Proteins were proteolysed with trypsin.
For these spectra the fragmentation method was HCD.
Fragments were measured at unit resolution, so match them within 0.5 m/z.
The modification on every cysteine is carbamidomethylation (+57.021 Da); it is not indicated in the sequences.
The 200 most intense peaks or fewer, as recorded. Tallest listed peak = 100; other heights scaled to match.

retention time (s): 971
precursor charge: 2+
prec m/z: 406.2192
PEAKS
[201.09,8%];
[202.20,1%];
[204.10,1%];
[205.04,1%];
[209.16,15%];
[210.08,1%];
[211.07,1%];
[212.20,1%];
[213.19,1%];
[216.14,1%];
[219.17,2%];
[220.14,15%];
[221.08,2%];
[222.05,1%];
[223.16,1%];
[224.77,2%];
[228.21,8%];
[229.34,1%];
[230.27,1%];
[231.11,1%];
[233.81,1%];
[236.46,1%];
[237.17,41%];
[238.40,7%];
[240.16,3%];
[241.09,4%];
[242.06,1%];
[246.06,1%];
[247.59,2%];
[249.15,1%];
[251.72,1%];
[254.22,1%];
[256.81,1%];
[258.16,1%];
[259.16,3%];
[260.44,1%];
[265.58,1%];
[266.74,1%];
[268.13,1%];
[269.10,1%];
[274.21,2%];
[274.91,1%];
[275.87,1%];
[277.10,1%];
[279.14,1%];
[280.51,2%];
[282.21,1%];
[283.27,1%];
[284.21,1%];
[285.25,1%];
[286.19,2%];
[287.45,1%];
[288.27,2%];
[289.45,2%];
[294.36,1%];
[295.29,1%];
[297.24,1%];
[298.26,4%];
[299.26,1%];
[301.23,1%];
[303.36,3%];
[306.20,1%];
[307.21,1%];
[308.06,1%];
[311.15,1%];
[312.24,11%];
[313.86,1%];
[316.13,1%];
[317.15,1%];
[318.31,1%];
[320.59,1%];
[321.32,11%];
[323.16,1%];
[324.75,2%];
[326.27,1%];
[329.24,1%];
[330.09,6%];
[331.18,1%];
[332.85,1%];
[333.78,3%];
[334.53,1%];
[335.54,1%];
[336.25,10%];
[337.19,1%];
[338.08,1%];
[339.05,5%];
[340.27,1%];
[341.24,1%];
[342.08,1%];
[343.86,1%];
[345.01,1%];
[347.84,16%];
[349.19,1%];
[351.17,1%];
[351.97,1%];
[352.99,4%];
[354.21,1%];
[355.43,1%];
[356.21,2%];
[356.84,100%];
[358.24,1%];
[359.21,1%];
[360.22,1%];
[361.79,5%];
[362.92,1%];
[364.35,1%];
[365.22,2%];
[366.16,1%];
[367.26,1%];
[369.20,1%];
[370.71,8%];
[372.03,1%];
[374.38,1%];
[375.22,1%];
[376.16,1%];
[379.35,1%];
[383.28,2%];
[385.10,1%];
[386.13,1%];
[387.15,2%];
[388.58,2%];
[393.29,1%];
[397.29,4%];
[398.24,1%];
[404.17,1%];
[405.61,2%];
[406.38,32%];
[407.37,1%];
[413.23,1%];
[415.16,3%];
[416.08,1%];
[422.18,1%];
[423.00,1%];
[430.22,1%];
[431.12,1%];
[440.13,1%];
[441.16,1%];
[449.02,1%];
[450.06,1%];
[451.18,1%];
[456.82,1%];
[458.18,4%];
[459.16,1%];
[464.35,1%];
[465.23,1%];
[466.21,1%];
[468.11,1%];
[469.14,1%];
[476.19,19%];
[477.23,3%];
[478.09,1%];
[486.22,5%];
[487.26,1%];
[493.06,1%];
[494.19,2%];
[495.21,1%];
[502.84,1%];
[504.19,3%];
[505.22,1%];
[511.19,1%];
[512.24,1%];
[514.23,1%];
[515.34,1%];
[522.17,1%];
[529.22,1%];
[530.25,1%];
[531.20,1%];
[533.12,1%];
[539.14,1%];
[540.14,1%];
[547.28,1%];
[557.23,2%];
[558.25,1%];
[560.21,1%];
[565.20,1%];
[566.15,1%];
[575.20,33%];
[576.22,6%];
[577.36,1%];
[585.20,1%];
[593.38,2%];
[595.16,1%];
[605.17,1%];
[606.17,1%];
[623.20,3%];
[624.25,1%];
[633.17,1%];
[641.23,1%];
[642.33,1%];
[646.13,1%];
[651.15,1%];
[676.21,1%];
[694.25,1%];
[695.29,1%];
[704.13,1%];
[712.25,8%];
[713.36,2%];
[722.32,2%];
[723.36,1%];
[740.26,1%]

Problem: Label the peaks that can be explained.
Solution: [(201.09, "y2-H2O"), (209.16, "a2"), (220.14, "b2-NH3"), (237.17, "b2"), (330.09, "y3-H2O"), (336.25, "b3"), (347.84, "y3 or y6-H2O++"), (356.84, "y6++"), (458.18, "y4-H2O"), (459.16, "y4-H2O isotope"), (476.19, "y4"), (477.23, "y4 isotope"), (557.23, "y5-H2O"), (558.25, "y5-H2O isotope"), (575.20, "y5"), (593.38, "b5"), (712.25, "y6"), (713.36, "y6 isotope")]

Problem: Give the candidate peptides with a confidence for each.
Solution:
1. VHVKEEA | 99%

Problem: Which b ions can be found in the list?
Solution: b2, b3 and b5.